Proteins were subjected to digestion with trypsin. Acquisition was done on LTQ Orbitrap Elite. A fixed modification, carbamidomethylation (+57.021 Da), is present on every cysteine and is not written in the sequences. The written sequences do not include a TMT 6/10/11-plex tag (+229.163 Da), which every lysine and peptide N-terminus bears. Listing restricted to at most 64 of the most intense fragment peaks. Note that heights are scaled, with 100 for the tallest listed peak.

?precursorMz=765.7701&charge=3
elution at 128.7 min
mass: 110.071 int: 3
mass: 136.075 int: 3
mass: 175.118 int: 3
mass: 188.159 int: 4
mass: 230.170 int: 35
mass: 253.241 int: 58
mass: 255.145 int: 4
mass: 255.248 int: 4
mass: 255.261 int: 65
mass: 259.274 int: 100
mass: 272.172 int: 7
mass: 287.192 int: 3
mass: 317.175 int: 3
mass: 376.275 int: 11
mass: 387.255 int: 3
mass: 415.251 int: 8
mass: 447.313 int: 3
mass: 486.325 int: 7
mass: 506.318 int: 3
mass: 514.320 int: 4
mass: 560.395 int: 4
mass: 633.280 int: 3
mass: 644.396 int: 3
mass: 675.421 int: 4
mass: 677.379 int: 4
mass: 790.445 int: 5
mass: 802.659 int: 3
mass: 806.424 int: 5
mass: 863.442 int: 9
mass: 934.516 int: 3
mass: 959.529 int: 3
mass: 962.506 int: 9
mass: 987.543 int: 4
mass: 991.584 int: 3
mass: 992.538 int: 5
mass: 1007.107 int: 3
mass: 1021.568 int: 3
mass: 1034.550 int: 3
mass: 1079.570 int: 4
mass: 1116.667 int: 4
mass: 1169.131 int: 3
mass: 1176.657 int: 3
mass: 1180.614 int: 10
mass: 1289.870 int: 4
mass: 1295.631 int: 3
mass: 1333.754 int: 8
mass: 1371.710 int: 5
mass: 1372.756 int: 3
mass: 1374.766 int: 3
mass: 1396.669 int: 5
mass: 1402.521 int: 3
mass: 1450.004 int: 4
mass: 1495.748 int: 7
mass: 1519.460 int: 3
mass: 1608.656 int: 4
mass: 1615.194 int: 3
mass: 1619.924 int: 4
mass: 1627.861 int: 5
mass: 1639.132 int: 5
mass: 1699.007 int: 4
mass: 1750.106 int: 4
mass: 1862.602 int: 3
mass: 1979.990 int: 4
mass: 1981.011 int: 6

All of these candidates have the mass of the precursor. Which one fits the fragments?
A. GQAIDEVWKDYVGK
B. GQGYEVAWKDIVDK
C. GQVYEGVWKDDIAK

C, peptide GQVYEGVWKDDIAK.

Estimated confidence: high
Assigned peaks:
376.275	y1+
447.313	y2+
560.395	y3+
675.421	y4+
790.445	y5+
287.192	b1+
415.251	b2+
514.320	b3+
677.379	b4+
806.424	b5+
863.442	b6+
962.506	b7+
387.255	a2+
486.325	a3+
934.516	a7+
136.075	Y immonium
230.170	cleaved tag